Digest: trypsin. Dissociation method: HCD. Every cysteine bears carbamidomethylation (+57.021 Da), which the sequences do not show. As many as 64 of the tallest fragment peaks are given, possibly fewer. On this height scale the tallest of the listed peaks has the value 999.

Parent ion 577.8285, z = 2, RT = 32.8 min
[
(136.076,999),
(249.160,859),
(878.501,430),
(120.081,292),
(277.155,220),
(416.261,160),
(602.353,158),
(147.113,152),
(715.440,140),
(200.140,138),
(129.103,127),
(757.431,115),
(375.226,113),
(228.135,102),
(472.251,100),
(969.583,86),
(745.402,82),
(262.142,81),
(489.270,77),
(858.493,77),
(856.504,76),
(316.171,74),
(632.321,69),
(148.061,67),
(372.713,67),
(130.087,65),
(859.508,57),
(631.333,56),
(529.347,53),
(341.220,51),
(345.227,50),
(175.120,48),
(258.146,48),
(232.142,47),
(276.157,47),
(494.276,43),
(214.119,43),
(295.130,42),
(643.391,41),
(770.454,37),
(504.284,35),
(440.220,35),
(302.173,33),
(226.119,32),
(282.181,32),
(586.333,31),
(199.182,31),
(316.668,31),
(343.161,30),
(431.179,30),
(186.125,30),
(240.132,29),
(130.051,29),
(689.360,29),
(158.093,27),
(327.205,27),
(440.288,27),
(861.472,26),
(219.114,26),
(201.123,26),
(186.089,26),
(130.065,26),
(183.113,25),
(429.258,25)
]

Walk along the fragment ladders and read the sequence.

The neutral mass calculated from the precursor m/z 577.8285 and charge 2+ is 1153.642 Da.

y ladder as read from the C-terminus, with water plus a proton (19.018) as the base:
y1 147.113: +128.095 = K
y2 276.157: +129.044 = E
y3 375.226: +99.069 = V
y4 489.270: +114.044 = N
y5 602.353: +113.083 = L/I
y6 715.440: +113.087 = L/I
y7 878.501: +163.061 = Y
From: last y ion; to: whole peptide (MH+); difference: 276.15 = a gap that fits L/I + Y (order open)

b series, N-terminal end first, starting from the mass of a proton (1.007):
b2 277.155: +276.148 = a gap that fits L/I + Y (order open)
b3 440.220: +163.065 = Y

Reading, N- to C-terminus: <gap 276.148>YLLNVEK (unresolved stretches are given as masses). L stands for leucine or isoleucine, which have the same mass.

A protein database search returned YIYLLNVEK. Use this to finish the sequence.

276.148: YI, 276.147 by calculation
Peptide mass: 1153.638 Da (calculated).

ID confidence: 0.99
Peaks accounted for:
- 147.11: y1
- 276.16: y2
- 375.23: y3
- 489.27: y4
- 602.35: y5
- 715.44: y6
- 878.50: y7
- 277.16: b2
- 440.22: b3
- 129.10: y1-H2O
- 130.09: y1-NH3
- 258.15: y2-H2O
- 249.16: a2
- 186.13: internal-NV-CO
- 200.14: internal-LN-CO
- 214.12: internal-NV
- 228.14: internal-LN
- 327.21: internal-LNV
- 341.22: internal-LLN
- 343.16: internal-NVE
- 440.29: internal-LLNV
- 504.28: internal-YLLN
- 136.08: immonium Y
Apparently also in the isolation window: QGVVQHLLVNNLAIGR (3+, m/z 577.67): y1 175.12, b2 186.09, y2 232.14, y3 345.23, y4 416.26, y5 529.35, y6 643.39, y7 757.43, y8 856.50, y9 969.58